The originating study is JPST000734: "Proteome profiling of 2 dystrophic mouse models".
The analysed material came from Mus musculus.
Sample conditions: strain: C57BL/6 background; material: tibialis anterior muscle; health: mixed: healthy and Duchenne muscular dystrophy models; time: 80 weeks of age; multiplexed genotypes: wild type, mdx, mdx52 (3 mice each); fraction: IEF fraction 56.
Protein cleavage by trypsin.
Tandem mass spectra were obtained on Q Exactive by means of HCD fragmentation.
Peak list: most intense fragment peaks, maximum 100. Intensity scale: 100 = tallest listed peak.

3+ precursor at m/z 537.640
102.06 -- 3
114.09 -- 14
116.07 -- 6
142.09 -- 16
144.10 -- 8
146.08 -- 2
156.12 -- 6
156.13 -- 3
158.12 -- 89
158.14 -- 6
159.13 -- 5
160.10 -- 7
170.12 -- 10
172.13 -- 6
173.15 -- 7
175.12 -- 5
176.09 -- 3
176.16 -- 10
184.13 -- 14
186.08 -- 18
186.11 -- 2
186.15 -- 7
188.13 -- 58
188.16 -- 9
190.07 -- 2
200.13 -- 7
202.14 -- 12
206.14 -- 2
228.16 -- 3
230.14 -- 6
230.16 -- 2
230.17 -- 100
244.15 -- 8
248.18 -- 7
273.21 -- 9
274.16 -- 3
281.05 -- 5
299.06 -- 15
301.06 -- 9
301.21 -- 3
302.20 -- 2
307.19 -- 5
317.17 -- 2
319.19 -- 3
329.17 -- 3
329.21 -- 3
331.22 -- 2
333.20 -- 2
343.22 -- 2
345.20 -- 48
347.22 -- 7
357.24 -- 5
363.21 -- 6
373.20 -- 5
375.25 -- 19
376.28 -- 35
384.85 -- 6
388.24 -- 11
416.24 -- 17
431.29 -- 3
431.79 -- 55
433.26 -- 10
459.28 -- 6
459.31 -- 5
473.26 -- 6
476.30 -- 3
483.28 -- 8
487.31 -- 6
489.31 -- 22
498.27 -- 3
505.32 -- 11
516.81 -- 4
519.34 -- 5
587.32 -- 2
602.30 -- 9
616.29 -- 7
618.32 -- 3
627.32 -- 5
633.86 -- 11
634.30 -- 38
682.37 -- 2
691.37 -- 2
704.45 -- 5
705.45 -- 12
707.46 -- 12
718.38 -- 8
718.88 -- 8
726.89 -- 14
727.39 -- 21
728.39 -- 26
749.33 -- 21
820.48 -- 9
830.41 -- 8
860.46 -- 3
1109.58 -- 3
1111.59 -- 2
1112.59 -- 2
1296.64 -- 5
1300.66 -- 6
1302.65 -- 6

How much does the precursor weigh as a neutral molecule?
The calculation (m/z − 1.00728) × 3 returns 1609.898 Da.

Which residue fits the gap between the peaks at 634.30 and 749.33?
Gap of 115.03 observed, consistent with residue mass 115.03 for aspartate (D).

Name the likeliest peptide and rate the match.
[TMT6plex]-DAW[Dioxidation]DK[TMT6plex]EK[TMT6plex] (90%)

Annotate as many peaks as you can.
376.28 -> y1, 505.32 -> y2, 431.79 -> y3 2+, 489.31 -> y4 2+, 633.86 -> y6 2+, 345.20 -> b1, 416.24 -> b2, 634.30 -> b3, 749.33 -> b4, 618.32 -> b6 2+, 487.31 -> y2-H2O, 244.15 -> y2-H2O 2+, 616.29 -> b3-H2O, 388.24 -> a2, 102.06 -> imm(E), 230.17 -> cleaved tag